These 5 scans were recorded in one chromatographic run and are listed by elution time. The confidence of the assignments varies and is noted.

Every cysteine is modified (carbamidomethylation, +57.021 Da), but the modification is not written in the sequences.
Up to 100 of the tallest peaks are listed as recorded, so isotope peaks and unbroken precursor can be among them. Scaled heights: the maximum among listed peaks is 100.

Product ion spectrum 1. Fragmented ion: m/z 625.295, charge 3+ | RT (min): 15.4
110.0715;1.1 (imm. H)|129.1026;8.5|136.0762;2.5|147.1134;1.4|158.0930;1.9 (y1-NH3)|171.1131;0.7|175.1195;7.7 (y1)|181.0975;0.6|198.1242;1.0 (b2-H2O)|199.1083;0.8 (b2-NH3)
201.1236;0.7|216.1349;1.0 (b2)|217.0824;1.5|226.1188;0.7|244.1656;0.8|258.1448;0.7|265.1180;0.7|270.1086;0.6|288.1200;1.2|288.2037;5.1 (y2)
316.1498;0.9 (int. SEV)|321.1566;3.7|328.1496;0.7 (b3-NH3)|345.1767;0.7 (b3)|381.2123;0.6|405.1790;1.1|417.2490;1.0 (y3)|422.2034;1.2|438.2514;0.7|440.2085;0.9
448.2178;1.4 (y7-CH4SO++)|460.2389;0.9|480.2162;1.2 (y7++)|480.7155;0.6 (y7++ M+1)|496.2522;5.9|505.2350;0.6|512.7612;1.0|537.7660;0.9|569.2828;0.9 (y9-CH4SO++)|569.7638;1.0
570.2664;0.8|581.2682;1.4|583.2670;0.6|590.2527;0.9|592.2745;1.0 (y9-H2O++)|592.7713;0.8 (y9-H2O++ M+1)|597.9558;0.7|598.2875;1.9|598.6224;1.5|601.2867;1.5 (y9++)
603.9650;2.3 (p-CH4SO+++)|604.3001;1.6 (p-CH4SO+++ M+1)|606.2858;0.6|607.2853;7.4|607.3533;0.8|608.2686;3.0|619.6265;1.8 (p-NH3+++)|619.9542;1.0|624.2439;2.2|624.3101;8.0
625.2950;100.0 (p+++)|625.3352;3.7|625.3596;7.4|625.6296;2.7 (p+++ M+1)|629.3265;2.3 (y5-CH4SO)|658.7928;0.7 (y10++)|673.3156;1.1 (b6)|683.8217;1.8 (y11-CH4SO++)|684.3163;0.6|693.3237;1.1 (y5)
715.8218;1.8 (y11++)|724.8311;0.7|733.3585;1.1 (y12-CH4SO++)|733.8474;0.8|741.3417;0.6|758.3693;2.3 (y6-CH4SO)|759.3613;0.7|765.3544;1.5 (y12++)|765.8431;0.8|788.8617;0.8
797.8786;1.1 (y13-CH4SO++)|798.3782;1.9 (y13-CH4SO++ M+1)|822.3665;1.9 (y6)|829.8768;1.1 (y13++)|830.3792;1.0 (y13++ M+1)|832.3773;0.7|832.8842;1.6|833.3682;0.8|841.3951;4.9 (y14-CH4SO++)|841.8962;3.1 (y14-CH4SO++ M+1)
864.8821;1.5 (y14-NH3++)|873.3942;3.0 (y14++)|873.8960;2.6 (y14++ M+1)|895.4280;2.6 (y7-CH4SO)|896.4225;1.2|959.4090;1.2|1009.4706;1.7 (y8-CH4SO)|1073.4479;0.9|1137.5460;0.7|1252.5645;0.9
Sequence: KSEVNDKNHEM(+15.99)EEIR
Estimated confidence: 99%
Other contenders: nothing close
Mods: oxidation on M11
Cleavages seen: 12 of 14
Protein: Structural maintenance of chromosomes protein 1A (SMC1A, Q14683)
Protein's organism: Homo sapiens

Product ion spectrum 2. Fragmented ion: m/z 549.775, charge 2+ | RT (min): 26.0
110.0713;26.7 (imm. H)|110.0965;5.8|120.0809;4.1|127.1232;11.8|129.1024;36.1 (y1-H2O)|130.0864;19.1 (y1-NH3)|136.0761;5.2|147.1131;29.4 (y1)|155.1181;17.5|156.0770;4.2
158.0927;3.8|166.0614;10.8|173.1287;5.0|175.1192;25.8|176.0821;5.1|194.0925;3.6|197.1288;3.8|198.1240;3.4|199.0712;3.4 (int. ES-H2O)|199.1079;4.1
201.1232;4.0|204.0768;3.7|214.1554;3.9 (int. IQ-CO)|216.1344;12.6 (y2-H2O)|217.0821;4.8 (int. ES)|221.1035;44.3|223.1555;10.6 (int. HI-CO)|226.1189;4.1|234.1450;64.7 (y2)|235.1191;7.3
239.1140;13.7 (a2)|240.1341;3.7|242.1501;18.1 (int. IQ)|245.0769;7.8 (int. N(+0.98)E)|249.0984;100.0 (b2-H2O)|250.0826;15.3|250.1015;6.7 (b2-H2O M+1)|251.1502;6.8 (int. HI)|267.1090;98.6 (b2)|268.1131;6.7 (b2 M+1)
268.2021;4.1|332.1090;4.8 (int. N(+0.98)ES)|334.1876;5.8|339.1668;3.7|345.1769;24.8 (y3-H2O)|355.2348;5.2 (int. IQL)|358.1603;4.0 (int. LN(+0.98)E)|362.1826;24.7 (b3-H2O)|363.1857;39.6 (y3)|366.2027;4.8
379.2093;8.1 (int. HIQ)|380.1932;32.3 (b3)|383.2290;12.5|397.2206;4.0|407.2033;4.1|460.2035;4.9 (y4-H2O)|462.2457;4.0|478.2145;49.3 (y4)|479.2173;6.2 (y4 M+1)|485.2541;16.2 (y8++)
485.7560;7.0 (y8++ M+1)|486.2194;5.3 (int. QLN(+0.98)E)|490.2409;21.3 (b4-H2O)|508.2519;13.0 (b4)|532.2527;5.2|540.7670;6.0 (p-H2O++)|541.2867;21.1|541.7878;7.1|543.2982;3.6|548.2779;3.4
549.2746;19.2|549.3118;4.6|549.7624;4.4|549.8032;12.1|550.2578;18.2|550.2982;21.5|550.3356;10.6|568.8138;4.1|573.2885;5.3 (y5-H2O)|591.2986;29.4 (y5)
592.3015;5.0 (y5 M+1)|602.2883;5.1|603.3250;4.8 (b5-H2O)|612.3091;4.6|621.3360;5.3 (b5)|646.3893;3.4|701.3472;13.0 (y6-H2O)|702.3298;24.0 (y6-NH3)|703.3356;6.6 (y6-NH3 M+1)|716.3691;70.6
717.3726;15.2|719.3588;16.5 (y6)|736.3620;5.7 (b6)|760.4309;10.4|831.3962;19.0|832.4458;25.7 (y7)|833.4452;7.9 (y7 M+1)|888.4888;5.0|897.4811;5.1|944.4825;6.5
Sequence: EHIQLN(+0.98)ESK
Estimated confidence: 99%
Other contenders: nothing close
Mods: deamidation on N6
Cleavages seen: 8 of 8
Protein: Glycogen debranching enzyme (AGL, P35573)
Protein's organism: Homo sapiens

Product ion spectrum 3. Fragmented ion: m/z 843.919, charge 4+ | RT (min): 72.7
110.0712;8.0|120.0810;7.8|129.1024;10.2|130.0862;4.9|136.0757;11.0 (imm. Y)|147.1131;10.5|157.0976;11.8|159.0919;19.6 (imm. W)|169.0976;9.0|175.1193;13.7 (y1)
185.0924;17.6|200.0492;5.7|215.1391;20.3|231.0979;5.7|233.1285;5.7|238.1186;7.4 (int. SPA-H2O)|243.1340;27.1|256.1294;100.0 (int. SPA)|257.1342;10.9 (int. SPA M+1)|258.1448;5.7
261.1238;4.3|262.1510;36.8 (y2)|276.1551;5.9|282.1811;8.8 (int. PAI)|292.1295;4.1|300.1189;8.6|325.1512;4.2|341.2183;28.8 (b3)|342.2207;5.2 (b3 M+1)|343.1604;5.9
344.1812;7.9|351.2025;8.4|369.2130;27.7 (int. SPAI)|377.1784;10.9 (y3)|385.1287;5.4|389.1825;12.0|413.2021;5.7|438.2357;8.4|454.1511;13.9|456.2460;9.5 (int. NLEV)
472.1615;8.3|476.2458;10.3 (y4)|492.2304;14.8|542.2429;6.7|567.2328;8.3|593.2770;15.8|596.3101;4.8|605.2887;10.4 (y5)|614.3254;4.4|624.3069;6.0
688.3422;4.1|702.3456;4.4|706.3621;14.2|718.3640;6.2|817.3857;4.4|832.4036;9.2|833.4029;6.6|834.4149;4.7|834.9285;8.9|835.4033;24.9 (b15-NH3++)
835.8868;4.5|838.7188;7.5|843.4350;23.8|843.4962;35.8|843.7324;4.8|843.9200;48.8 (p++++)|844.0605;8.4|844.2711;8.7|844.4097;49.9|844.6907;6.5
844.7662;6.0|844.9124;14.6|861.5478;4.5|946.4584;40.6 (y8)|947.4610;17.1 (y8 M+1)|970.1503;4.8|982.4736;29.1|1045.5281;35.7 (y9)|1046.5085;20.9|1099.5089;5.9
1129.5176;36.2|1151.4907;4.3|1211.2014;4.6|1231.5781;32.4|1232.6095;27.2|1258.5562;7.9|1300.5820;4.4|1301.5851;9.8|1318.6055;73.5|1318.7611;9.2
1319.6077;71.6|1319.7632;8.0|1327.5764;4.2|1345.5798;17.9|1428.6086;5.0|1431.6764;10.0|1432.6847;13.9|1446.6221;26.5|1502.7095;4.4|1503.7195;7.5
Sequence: LNIQ(+0.98)PSEADYAVDIRSPAISWVNNLEVDSR
Estimated confidence: 50%
Other contenders: LNIQPSEADYAVDIRSPAISWVNNLEVDSR at M+1 35%

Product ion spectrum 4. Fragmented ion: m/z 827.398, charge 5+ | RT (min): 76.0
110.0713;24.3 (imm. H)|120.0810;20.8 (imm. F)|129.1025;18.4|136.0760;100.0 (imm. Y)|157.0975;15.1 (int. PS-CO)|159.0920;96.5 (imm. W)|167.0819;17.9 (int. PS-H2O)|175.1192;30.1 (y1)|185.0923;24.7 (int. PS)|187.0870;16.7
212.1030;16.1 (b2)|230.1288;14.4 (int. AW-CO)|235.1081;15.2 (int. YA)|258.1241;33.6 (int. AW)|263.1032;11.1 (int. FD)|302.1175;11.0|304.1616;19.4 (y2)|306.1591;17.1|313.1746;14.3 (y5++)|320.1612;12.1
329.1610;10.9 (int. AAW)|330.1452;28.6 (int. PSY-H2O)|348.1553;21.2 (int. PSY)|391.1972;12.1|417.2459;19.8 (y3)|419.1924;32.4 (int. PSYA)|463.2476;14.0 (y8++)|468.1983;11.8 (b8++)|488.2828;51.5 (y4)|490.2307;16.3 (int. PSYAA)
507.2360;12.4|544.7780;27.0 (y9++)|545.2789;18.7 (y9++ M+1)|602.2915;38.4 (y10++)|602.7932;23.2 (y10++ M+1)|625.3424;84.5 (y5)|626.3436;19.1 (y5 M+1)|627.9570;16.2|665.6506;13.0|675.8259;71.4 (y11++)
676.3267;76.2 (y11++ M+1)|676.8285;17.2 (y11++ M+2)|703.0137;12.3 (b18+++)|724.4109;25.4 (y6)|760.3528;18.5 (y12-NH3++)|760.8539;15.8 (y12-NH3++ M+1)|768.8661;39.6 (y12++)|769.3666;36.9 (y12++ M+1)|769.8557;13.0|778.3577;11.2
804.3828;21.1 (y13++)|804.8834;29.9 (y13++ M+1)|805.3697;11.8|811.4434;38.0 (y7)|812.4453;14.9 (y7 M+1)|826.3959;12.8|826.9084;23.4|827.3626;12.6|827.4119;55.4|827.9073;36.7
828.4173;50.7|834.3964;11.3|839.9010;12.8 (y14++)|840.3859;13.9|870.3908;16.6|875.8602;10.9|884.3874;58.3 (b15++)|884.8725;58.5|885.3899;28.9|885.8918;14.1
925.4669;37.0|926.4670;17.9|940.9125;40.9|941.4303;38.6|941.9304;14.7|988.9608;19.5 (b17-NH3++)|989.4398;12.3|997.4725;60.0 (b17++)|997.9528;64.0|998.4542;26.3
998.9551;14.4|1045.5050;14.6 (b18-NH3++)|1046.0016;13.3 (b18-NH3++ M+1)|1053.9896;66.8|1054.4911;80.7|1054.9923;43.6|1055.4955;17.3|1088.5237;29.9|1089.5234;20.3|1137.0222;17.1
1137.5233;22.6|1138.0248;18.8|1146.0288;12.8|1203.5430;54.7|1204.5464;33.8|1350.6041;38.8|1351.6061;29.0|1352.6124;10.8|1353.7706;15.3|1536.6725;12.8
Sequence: NPDLHEDNVTEQTHHIIIPSYAAWFDYNSVHAIER at M+1
Estimated confidence: 90%
Other contenders: nothing close
Mods: none
Cleavages seen: 19 of 34
Protein: SWI/SNF complex subunit SMARCC2 (SMARCC2, Q8TAQ2)
Protein's organism: Homo sapiens

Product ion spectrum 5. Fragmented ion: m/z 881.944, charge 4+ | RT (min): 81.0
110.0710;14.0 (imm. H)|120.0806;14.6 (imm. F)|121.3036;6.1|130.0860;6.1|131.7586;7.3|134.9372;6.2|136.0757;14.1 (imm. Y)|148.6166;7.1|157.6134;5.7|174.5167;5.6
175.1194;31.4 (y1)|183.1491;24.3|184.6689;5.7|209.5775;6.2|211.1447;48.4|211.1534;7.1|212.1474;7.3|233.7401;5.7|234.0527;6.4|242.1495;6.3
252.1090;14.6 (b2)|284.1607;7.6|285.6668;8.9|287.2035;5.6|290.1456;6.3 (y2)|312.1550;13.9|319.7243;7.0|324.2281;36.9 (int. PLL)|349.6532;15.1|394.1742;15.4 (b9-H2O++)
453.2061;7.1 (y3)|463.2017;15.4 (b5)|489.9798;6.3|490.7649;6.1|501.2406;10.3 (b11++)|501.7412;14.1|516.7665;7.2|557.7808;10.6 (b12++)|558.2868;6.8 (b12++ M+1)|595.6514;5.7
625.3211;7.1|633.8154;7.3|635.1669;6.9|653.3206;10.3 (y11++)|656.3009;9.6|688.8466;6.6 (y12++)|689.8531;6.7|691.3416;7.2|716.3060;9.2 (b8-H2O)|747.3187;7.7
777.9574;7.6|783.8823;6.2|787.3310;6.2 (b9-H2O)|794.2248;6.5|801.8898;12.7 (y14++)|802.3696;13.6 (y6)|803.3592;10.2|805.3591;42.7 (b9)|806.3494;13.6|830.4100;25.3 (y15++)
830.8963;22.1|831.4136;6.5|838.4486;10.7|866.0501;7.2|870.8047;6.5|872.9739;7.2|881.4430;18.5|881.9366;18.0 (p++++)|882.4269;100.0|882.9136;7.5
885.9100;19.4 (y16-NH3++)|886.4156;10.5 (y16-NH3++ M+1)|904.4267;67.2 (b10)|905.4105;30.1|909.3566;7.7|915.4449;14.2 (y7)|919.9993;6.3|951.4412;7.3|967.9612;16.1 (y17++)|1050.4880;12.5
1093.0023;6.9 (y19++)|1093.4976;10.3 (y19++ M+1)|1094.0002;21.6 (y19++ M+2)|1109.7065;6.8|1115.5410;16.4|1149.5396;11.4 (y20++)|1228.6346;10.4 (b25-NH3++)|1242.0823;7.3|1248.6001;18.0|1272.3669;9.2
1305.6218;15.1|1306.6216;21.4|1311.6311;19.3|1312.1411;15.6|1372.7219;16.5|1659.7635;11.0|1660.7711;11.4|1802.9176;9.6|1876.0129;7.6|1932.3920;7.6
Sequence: HNPGGPSSAVPLLLSYFQGPEAGPVHLFTTYDR
Estimated confidence: 99%
Other contenders: nothing close
Mods: none
Cleavages seen: 18 of 32
Protein: Retinol-binding protein 3 (RBP3, P10745)
Protein's organism: Homo sapiens

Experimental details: The sample originates from Homo sapiens. Sample conditions: clinical group: histologically normal; time: adult; material: retina; extract: SDS-PAGE gel protein fractionation; method: gel fractionation, LTQ Orbitrap Elite; fraction: 04. The proteins underwent trypsin digestion. The spectra were recorded with HCD fragmentation.